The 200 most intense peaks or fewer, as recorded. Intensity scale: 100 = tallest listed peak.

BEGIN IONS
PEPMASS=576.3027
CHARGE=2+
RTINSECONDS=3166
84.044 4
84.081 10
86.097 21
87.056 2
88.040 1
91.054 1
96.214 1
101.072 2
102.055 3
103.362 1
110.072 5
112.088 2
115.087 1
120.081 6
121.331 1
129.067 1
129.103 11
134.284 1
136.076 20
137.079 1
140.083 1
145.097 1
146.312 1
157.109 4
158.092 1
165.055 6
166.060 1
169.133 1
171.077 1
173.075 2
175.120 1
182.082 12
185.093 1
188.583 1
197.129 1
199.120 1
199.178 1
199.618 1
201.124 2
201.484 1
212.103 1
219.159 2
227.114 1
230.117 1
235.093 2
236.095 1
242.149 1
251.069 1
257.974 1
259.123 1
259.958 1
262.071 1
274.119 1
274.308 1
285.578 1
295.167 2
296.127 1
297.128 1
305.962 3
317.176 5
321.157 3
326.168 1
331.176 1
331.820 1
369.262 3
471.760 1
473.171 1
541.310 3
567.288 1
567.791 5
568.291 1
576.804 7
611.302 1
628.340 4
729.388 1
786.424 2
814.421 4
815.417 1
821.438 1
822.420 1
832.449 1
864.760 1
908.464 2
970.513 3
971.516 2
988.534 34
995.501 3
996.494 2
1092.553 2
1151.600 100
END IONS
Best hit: RSSPLSWRY [firm]
Explained intensity: 57%
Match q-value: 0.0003
Fragment matches: 86.097 immonium L/I, 112.088 immonium R-NH3, 136.076 immonium Y, 137.079 immonium Y 13C, 182.082 y1+, 227.114 b2-NH3+, 321.157 y2-NH3+, 331.176 b3+, 541.310 b5+, 567.288 precursor-H2O++, 567.791 precursor-NH3++, 568.291 precursor-NH3++ 13C, 611.302 y4+, 628.340 b6+, 786.424 a7+, 814.421 b7+, 815.417 b7+ 13C, 821.438 y6+, 908.464 y7+, 970.513 b8+, 971.516 b8+ 13C, 995.501 y8+, 1151.600 precursor+

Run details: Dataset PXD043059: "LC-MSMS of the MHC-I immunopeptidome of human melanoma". The sample material stems from Homo sapiens. Sample conditions: extract: MHC class I immunoprecipitated peptides. Protease treatment was omitted before the peptides were measured. Spectrometer: orbitrap.